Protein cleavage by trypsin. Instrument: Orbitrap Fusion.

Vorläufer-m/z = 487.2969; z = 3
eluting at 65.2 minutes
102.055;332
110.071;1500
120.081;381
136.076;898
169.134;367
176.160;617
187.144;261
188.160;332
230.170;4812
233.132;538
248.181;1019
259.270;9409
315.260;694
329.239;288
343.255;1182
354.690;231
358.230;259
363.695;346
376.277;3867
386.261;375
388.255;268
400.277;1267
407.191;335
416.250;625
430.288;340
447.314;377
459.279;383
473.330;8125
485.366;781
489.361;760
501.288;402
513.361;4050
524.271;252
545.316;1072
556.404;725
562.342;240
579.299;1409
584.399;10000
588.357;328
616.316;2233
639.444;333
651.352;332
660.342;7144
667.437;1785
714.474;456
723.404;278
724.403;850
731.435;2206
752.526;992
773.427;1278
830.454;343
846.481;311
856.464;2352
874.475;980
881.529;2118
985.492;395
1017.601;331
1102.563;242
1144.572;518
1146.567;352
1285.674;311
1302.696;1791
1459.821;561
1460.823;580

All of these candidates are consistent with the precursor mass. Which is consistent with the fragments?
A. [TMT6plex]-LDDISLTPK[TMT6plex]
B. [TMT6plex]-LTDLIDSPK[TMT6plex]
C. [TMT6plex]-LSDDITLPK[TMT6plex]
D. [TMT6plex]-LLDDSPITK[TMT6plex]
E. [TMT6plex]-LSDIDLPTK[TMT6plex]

[TMT6plex]-LSDDITLPK[TMT6plex] (C).

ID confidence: almost certain
Matched peaks: 230.170 [cleaved tag]; 315.260 [a1]; 343.255 [b1]; 376.277 [y1]; 430.288 [b2]; 473.330 [y2]; 545.316 [b3]; 660.342 [b4]; 773.427 [b5]; 846.481 [a6]; 856.464 [b6-H2O]; 874.475 [b6]